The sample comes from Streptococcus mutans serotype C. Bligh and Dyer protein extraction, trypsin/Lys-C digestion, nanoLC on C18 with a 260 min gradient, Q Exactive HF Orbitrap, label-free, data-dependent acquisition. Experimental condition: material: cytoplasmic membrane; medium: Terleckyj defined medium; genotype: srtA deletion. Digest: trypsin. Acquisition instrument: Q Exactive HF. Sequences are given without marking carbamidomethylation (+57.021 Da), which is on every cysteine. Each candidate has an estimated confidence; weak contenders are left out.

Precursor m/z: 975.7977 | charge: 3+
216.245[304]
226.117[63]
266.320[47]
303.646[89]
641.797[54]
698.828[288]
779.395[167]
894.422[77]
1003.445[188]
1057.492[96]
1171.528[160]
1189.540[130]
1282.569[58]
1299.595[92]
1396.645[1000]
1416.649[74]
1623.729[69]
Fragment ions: y6 = 779.395 | y7 +D = 894.422 | y8 +Y = 1057.492 | y9 +N = 1171.528 | y10 +Q = 1299.595 | y11 +P = 1396.645 | y11++ = 698.828 | b11 = 1003.445 | b12 +W = 1189.540 | b14 +LN = 1416.649 | y10-NH3 = 1282.569 | y10-NH3++ = 641.797 | int(PQ) = 226.117
Match: KGTGPGAEM(+15.99)TGWLNLPQNYDKEEFAR (fairly confident)
Modifications: oxidation on M9 | Formula: C128H193N35O42S | Explained intensity: 83% | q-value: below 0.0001 | Protein match: Glucose-6-phosphate isomerase (pgi, Q9X670) | Taxon: Streptococcus mutans | Observed mass: 2924.371 Da | Residues the ladder does not order: K1-G11, L13-N14, K21-R26